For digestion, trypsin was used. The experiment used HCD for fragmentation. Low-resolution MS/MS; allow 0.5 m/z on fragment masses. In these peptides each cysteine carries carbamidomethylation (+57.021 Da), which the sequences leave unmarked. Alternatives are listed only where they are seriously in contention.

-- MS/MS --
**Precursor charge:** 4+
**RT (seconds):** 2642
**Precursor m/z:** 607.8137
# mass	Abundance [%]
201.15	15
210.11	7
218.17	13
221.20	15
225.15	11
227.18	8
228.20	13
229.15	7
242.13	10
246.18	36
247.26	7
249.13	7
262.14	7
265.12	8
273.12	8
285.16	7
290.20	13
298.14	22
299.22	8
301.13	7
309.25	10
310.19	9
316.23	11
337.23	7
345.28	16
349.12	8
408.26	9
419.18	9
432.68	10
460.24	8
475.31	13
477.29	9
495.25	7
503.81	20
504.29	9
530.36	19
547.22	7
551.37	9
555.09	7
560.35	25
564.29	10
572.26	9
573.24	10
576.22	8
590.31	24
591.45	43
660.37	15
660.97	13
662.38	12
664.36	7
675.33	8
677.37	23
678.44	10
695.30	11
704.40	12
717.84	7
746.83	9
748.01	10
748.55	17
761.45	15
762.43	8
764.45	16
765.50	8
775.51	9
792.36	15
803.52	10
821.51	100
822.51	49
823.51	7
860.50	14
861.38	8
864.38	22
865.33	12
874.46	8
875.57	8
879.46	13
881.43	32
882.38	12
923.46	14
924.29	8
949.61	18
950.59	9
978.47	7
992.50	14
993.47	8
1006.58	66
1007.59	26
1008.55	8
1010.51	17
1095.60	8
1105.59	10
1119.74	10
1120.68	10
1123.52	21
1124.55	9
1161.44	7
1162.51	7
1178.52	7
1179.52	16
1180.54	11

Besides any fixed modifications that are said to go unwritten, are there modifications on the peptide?
No, none.

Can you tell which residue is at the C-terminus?
K (lysine).

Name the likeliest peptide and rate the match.
WMDRYEIDSLIGKGSFGQVVK [almost certain, 99%]

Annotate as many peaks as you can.
821.51: y8
1006.58: y10
822.51: y8 13C
246.18: y2
881.43: b6
1007.59: y10 13C
560.35: y11 2+
677.37: y6
864.38: b6-NH3
503.81: y10 2+
530.36: y5
949.61: y9
764.45: y7
345.28: y3
1179.52: b9-NH3
660.37: y13 2+ or y6-NH3
290.20: a2
228.20: y2-H2O
475.31: y9 2+
882.38: b6 13C
865.33: b6-NH3 13C
1180.54: b9-NH3 13C
1119.74: y11
678.44: y6 13C
572.26: b4-NH3
950.59: y9 13C
765.50: y7 13C
1178.52: b9-H2O
717.84: y14 2+
978.47: b17 2+

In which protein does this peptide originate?
Dual specificity tyrosine-phosphorylation-regulated kinase 1A (DYRK1A, Q13627), residues 155 to 175.